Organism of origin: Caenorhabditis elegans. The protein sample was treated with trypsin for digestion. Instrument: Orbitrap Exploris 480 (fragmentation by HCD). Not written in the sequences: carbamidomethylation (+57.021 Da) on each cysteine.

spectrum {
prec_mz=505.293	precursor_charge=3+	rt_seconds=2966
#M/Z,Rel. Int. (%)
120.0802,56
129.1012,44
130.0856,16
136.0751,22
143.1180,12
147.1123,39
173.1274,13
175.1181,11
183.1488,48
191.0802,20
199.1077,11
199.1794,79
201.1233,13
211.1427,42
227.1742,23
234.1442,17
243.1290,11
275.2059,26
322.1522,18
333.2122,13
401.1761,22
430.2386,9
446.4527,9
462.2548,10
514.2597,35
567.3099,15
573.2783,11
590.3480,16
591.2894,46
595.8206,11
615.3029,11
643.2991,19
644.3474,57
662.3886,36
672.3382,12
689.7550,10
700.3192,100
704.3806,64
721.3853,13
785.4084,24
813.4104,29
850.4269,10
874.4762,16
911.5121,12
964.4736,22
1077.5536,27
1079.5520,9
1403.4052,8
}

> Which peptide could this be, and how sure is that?
ILPLLNEMSIDKK
Reliability: 99%

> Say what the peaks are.
ion	m/z
a2	199.1794
y11^2	644.3474
y1-18	129.1012
y1	147.1123
y9	1077.5536
y2	275.2059
b2	227.1742
y8	964.4736
y1-17	130.0856
y5	590.3480
internal PLLNE	567.3099
y6	721.3853
y10^2	595.8206
y7	850.4269

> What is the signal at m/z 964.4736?
It is y8 at m/z 964.4736: the last 8 residues (NEMSIDKK), charge 1+.

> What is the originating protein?
Kinetochore-associated protein rod-1 (rod-1, Q20849), residues 30 to 42.